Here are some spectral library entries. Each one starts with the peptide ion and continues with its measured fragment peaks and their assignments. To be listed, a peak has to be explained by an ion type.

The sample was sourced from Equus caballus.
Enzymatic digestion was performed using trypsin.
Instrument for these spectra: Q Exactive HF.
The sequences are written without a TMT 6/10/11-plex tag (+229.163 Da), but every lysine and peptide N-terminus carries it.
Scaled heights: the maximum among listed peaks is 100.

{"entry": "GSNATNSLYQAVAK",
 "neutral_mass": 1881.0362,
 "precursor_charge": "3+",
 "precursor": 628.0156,
 "masses": [136.076,184.072,200.103,202.082,230.170,292.129,376.275,447.312,488.266,531.310,546.381,559.303,617.418,642.341,660.351,728.451,745.477,774.393,833.430,843.416,861.426,908.538,946.519,956.498,974.510,1137.574],
 "heights": [77.8,7.4,7.7,5.8,84.8,24.8,59.0,100.0,19.0,6.1,73.6,34.5,57.8,11.9,28.2,17.2,20.2,24.7,13.5,33.6,52.0,13.5,14.0,9.2,33.3,9.4],
 "assignment": ["immonium Y","internal SN-H2O","internal QA","internal SN","intact tag","internal YQ","y1","y2","b3","a4","y3","b4","y4","b5-H2O","b5","y5-NH3","y5","b6","a7","b7-H2O","b7","y6","a8","b8-H2O","b8","b9"]}
Certainty: 0.99

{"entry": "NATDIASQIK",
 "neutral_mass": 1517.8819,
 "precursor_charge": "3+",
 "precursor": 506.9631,
 "masses": [141.066,159.076,216.098,230.170,344.213,359.248,376.275,387.255,415.250,489.359,498.286,516.298,600.391,613.314,617.418,631.324,687.423,704.449,716.414,744.408,757.472,775.486,815.445,884.466,902.476],
 "heights": [1.6,2.4,7.4,20.6,6.5,1.3,55.5,1.8,6.9,34.6,2.5,4.5,9.8,1.7,5.9,100.0,1.7,10.9,2.8,20.9,1.6,2.9,7.6,3.9,1.9],
 "assignment": ["internal AS-H2O","internal AS","internal SQ","intact tag","b1","y1-NH3","y1","a2","b2","y2","b3-H2O","b3","y3-NH3","b4-H2O","y3","b4","y4-NH3","y4","a5","b5","y5-H2O","y5","b6","b7-H2O","b7"]}
Certainty: 0.99

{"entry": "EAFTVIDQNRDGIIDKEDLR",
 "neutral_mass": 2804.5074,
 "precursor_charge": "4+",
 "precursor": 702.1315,
 "masses": [112.087,120.081,158.092,175.119,230.170,271.176,288.203,331.218,359.212,403.230,430.250,445.269,558.312,577.318,600.997,602.334,644.378,660.355,678.366,693.365,697.880,698.127,717.359,777.434,816.446,840.110,890.520,958.996,1005.545,1115.589],
 "heights": [1.9,6.4,4.0,20.0,21.3,5.2,100.0,3.4,8.0,2.4,6.7,8.2,3.7,6.9,1.8,8.3,6.0,3.9,11.8,4.9,1.6,2.3,2.7,10.2,4.8,11.4,3.2,2.8,11.8,3.5],
 "assignment": ["immonium R-NH3","immonium F","y1-NH3","y1","intact tag","y2-NH3","y2","a1","b1","y3","b2","y5²⁺","y12³⁺","b3","y13³⁺","internal DKE","y9²⁺","b4-H2O","b4","b10-H2O²⁺","parent-NH3⁴⁺","parent-NH3⁴⁺ 13C","internal DKED","b5","y19³⁺","b18³⁺","b6","b15²⁺","b7","b8-H2O"]}
Certainty: 0.99

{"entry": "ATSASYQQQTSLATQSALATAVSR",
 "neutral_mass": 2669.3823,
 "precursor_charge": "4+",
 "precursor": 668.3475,
 "masses": [136.076,155.082,158.092,173.092,173.128,175.119,201.123,212.103,230.114,230.170,245.124,257.124,262.151,272.160,292.129,301.207,361.219,402.255,432.256,489.287,532.329,533.304,560.324,586.330,604.341,619.362,629.346,647.356,699.416,717.425,782.424,788.463,792.408,810.419,875.495,910.483,938.477,1003.555,1066.537,1104.601,1175.639],
 "heights": [100.0,6.1,4.9,7.1,5.6,26.1,6.5,8.1,13.0,20.6,9.4,14.9,7.6,5.2,9.1,6.9,11.5,6.2,17.6,14.7,4.7,44.6,38.0,5.1,69.0,8.6,41.7,84.1,4.4,44.1,10.2,19.5,13.4,34.4,33.7,5.8,35.9,10.5,12.7,11.5,9.6],
 "assignment": ["immonium Y","internal AT-H2O","y1-NH3","internal AT","internal SL-CO","y1","internal SL","internal QT-H2O","internal QT","intact tag","y2-NH3","internal QQ","y2","internal SLA","internal YQ","b1","y3","b2","y4","b3","a4","y5","b4","y6-H2O","y6","a5","b5-H2O","b5","y7-H2O","y7","a6","y8","b6-H2O","b6","y9","a7","b7","y10","b8","y11","y12"]}
Certainty: 0.99